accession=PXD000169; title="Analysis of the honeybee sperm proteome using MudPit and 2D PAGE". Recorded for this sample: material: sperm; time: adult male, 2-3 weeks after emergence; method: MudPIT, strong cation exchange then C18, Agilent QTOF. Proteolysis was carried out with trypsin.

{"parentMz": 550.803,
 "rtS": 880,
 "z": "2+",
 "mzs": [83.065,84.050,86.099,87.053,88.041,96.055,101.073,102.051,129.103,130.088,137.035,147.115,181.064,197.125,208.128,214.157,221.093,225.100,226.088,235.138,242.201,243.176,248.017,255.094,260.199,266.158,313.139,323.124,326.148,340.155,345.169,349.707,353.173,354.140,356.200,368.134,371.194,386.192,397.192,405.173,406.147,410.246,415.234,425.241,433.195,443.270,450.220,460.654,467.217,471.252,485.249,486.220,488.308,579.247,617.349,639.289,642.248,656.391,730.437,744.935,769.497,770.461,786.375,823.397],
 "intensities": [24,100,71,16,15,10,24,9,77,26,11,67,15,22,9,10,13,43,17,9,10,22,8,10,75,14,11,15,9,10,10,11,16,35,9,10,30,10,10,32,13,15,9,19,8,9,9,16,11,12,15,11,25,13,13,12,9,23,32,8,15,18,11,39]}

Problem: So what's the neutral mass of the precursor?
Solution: Taking the proton mass 1.00728 off the m/z and then multiplying by 2 gives 1099.591 Da.

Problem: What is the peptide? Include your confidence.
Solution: {"QNQLEIDIK": "99%"}

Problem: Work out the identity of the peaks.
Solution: 86.099: immonium L/I, 87.053: immonium N, 88.041: immonium D, 101.073: a1, 129.103: y1-H2O, 130.088: y1-NH3, 147.115: y1, 225.100: b2-H2O, 226.088: b2-NH3, 243.176: y2-NH3, 260.199: y2, 354.140: b3-NH3, 356.200: NQL internal, 371.194: QLE internal, 467.217: b4-NH3, 471.252: LEID internal, 488.308: y4, 617.349: y5, 730.437: y6, 823.397: b7-H2O

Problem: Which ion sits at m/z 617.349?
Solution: Ion y5 is the peak at m/z 617.349: the last 5 residues (EIDIK), charge 1+.